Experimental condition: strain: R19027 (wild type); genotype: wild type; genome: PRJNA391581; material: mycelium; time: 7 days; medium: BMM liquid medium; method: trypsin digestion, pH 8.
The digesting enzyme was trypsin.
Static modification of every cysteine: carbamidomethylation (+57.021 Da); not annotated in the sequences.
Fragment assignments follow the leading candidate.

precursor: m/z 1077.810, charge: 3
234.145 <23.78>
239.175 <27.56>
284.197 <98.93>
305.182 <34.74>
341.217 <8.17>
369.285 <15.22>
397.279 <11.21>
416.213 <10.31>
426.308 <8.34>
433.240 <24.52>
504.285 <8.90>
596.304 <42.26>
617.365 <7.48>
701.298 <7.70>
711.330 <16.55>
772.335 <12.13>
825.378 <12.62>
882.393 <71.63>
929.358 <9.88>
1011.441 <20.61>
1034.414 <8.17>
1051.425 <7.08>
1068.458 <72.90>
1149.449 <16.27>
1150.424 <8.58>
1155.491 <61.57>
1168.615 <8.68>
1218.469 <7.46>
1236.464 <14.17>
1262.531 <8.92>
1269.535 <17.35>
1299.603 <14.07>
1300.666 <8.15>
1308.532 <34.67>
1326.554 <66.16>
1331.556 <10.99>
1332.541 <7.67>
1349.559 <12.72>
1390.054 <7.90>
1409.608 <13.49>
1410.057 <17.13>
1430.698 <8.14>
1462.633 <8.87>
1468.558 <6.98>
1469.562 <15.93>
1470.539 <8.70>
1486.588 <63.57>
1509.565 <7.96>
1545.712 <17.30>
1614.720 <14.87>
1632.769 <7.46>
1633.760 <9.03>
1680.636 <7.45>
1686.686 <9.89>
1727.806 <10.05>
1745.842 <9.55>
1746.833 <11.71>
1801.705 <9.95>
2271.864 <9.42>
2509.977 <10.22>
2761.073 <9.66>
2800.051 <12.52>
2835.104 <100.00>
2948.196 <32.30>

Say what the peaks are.
y2	234.15
b3	284.20
y3	305.18
a4	369.29
b4	397.28
y4-NH3	416.21
y4	433.24
y5	596.30
b6	617.37
y6	711.33
y7	825.38
y8	882.39
y9	1011.44
y10-NH3	1051.43
y10	1068.46
y11	1155.49
b12	1168.62
y12	1269.54
y13-H2O	1308.53
y13	1326.55
b14	1430.70
y14-H2O	1468.56
y14-NH3	1469.56
y14	1486.59
b15	1545.71
b16-H2O	1614.72
b16	1632.77
b16 isotope	1633.76
y16	1686.69
b17-H2O	1727.81
b17	1745.84
b17 isotope	1746.83
y17	1801.71
y24-H2O	2509.98
y26-NH3	2761.07
y27	2835.10
y28	2948.20

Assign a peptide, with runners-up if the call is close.
VALLGYSQGAHAMMDSLCGNSGEGNDYQASK [0.99]

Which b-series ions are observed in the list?
b3, b4, b6, b12, b14, b15, b16 and b17.